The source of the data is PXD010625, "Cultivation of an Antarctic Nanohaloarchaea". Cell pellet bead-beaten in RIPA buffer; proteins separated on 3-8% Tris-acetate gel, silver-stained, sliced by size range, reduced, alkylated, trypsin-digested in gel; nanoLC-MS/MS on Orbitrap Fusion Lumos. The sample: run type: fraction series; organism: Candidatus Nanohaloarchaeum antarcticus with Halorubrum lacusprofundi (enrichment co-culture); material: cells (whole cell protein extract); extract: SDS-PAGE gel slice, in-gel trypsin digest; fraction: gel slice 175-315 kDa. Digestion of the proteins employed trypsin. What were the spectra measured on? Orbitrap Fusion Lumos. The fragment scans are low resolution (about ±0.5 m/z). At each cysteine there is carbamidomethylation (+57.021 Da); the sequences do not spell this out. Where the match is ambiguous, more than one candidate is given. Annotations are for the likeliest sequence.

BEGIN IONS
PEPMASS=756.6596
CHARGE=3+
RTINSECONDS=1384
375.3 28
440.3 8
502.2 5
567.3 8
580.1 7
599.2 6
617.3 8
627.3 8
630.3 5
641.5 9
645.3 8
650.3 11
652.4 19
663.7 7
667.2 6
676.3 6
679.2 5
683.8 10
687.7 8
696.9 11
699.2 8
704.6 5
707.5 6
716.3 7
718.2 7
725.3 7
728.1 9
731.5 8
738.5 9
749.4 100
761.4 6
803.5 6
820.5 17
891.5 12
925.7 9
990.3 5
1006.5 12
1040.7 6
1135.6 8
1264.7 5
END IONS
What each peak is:
ion	m/z
y3	440.3
y5	652.4
y6	749.4
y6^2	375.3
y7	820.5
y8	891.5
y9	1006.5
y10	1135.6
y11	1264.7
y12^2	696.9
y16^2	925.7
y16^3	617.3
y17^2	990.3
y18^2	1040.7
b7	761.4
b10^2	567.3
y6-18	731.5
b6-17	645.3
Match: TSTENEVDQEEDAAPPDQHR
Confidence: near certain
PTMs: none | Calculated monoisotopic mass: 2266.9574 Da | Precursor mass error: -0.2 ppm | Bond coverage: 13 of 19 | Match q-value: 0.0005 | Neutral mass: 2266.957 Da